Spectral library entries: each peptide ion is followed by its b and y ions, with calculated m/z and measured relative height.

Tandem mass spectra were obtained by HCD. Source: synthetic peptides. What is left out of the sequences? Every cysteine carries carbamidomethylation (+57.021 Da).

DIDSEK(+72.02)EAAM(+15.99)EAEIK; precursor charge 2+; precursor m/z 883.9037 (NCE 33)
147.1128;62 <y1>
229.1183;50 <b2>
260.1969;41 <y2>
344.1452;47 <b3>
389.2395;22 <y3>
431.1772;12 <b4>
460.2766;23 <y4>
589.3192;19 <y5>
604.2974;17 <y10²⁺>
736.3546;29 <y6>
807.3917;39 <y7>
878.4288;100 <y8>
1007.4714;88 <y9>
1207.5875;52 <y10>
1336.6301;16 <y11>
1423.6621;19 <y12>

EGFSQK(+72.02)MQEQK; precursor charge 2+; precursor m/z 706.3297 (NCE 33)
147.1128;53 <y1>
187.0713;43 <b2>
275.1714;34 <y2>
332.1602;7 <y5²⁺>
334.1397;15 <b3>
404.2140;29 <y3>
421.1718;4 <b4>
432.2182;5 <y6²⁺>
496.2475;10 <y7²⁺>
532.2725;45 <y4>
663.3130;90 <y5>
863.4291;100 <y6>
991.4877;25 <y7>
1078.5198;75 <y8>
1225.5881;4 <y9>
1282.6096;6 <y10>

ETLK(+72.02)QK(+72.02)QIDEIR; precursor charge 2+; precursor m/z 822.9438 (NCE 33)
175.1190;28 <y1>
231.0975;13 <b2>
288.2030;26 <y2>
344.1816;3 <b3>
417.2456;28 <y3>
532.2725;36 <y4>
544.2977;7 <b4>
645.3566;26 <y5>
651.3566;14 <y9²⁺>
707.8986;3 <y10²⁺>
758.4225;3 <y11²⁺>
773.4152;50 <y6>
973.5313;90 <y7>
1101.5898;100 <y8>
1301.7059;41 <y9>
1414.7900;9 <y10>

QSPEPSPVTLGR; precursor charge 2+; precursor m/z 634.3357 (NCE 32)
175.1190;53 <y1>
216.0979;29 <b2>
232.1404;7 <y2>
313.1506;2 <b3>
321.7003;11 <y6²⁺>
345.2245;5 <y3>
365.2163;6 <y7²⁺>
413.7427;43 <y8²⁺>
446.2722;11 <y4>
478.2640;9 <y9²⁺>
526.7904;17 <y10²⁺>
545.3406;1 <y5>
570.3064;13 <y11²⁺>
642.3933;35 <y6>
723.3308;1 <b7>
729.4254;10 <y7>
826.4781;100 <y8>
923.4469;2 <b9>
955.5208;4 <y9>
1052.5735;42 <y10>
1139.6055;2 <y11>

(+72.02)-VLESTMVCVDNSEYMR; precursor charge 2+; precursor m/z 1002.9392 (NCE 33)
172.0968;7 <b1>
175.1190;41 <y1>
285.1809;100 <b2>
306.1594;12 <y2>
414.2235;100 <b3>
469.2228;24 <y3>
501.2555;5 <b4>
598.2654;9 <y4>
602.3032;9 <b5>
685.2974;11 <y5>
799.3403;56 <y6>
832.4121;5 <b7>
914.3672;44 <y7>
1013.4357;37 <y8>